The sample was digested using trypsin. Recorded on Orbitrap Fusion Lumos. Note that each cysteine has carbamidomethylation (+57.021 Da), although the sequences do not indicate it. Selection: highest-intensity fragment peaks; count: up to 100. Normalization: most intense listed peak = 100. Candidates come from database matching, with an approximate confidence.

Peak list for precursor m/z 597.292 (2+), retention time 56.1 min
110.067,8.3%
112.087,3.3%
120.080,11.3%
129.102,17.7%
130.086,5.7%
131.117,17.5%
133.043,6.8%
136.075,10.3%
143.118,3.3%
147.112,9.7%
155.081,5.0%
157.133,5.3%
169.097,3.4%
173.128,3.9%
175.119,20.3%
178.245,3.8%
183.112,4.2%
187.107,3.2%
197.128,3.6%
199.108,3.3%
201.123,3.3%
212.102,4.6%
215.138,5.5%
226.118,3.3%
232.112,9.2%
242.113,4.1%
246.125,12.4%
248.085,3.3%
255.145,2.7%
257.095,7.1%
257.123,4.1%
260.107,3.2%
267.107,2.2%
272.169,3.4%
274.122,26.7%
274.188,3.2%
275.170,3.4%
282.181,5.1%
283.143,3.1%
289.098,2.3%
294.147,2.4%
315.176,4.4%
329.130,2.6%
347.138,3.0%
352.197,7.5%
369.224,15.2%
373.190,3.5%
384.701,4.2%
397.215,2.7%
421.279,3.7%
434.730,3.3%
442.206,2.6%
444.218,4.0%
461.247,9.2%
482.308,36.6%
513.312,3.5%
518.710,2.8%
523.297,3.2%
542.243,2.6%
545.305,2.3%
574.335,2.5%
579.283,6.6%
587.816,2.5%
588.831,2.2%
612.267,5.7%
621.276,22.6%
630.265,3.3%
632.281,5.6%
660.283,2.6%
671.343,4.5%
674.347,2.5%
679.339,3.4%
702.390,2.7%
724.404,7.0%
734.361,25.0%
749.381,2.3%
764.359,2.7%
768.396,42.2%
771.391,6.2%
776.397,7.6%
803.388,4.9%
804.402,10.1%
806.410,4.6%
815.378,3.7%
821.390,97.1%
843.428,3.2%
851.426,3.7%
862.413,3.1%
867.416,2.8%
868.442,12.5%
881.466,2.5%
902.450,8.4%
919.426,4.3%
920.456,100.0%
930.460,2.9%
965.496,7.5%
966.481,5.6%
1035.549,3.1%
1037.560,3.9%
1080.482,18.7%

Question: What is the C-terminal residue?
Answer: Arginine (R)

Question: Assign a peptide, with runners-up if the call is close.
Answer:
#1 LCVSLCQASR (0.99)

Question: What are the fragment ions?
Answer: {"175.119": "y1", "461.247": "y4", "621.276": "y5", "734.361": "y6", "821.390": "y7", "920.456": "y8", "1080.482": "y9", "274.122": "b2", "373.190": "b3", "315.176": "y3-H2O", "444.218": "y4-NH3", "803.388": "y7-H2O", "902.450": "y8-H2O", "442.206": "b4-H2O", "246.125": "a2", "169.097": "internal-VS-H2O", "173.128": "internal-SL-CO", "183.112": "internal-SL-H2O", "187.107": "internal-VS", "201.123": "internal-SL", "232.112": "internal-CV-CO", "260.107": "internal-CV", "289.098": "internal-CQ", "347.138": "internal-CVS", "112.087": "immonium R-NH3", "133.043": "immonium C(cam)"}

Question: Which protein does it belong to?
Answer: Annexin (g.38217, A0A1B6GE72, Cuerna arida), residues 158 to 167 (shared; other genes: 1).